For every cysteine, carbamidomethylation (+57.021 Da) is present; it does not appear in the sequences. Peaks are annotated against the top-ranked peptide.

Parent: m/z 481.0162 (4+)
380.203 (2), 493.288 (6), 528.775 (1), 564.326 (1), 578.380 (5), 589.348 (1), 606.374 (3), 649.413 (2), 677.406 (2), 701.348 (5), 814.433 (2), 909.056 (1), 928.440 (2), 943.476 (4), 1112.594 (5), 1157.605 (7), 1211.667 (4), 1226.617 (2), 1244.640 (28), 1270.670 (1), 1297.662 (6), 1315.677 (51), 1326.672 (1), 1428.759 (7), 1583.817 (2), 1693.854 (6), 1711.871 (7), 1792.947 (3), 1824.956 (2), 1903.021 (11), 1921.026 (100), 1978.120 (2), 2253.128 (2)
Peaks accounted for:
  701.35 y5
  814.43 y6 +I
  943.48 y7 +E
  1157.61 y8 +K(+86.04)
  1244.64 y9 +S
  1315.68 y10 +A
  1428.76 y11 +L
  1792.95 y14 +HNL
  380.20 b3 +KHN
  493.29 b4 +L
  606.37 b5 +L
  677.41 b6 +A
  1297.66 y10-H2O
  589.35 b5-NH3
  578.38 a5
  649.41 a6
Likeliest peptide: KHNLLASK(+86.04)EIHQFNR
Chance of being right: 0.90
Not ruled out: none found
Calculated monoisotopic mass: 1920.0330 Da | Intensity explained: 47% | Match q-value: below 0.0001 | Protein's organism: Mus musculus | Residues whose order the peaks leave open: H2-N3, H11-R15

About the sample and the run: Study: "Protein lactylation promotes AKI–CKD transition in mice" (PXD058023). Biological source: Mus musculus. Recorded for this sample: material: kidney. Digestion of the proteins employed trypsin. Acquisition was done on timsTOF Pro. Fragment peaks have been charge-reduced to 1+ wherever their charge could be determined.